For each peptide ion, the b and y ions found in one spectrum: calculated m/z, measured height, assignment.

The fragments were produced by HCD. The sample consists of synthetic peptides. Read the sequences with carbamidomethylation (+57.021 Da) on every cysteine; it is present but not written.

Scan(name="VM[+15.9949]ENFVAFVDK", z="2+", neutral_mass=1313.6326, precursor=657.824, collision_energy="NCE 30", peak_mz=[147.113, 247.111, 262.140, 361.208, 376.154, 490.197, 508.277, 579.314, 608.289, 637.265, 678.382, 736.333, 825.451, 939.493, 954.439, 1053.507, 1068.536, 1215.571], rel=[19, 64, 55, 36, 16, 8, 43, 66, 28, 15, 43, 5, 32, 40, 3, 2, 100, 9], annotation=["y1", "b2", "y2", "y3", "b3", "b4", "y4", "y5", "y10++", "b5", "y6", "b6", "y7", "y8", "b8", "b9", "y9", "y10"])

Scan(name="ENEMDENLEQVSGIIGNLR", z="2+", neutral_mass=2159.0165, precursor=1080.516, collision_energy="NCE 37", peak_mz=[175.119, 244.093, 288.203, 373.135, 459.267, 572.352, 685.436, 742.457, 829.489, 928.557, 1056.616, 1185.659, 1298.743, 1412.786, 1541.828, 1656.855], rel=[44, 28, 13, 24, 59, 47, 7, 34, 100, 52, 58, 61, 30, 26, 14, 16], annotation=["y1", "b2", "y2", "b3", "y4", "y5", "y6", "y7", "y8", "y9", "y10", "y11", "y12", "y13", "y14", "y15"])

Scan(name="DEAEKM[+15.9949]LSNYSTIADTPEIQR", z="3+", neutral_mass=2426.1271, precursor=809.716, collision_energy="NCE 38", peak_mz=[175.119, 245.077, 303.178, 316.114, 321.682, 416.262, 445.157, 460.705, 545.304, 573.251, 599.258, 642.357, 720.287, 743.405, 833.371, 858.432, 920.403, 929.469, 1034.446, 1042.553, 1143.600], rel=[35, 48, 15, 25, 5, 28, 8, 5, 6, 7, 17, 90, 7, 100, 19, 67, 6, 92, 22, 27, 17], annotation=["y1", "b2", "y2", "b3", "y5++", "y3", "b4", "b8++", "y4", "b5", "b10++", "y5", "b6", "y6", "b7", "y7", "b8", "y8", "b9", "y9", "y10"])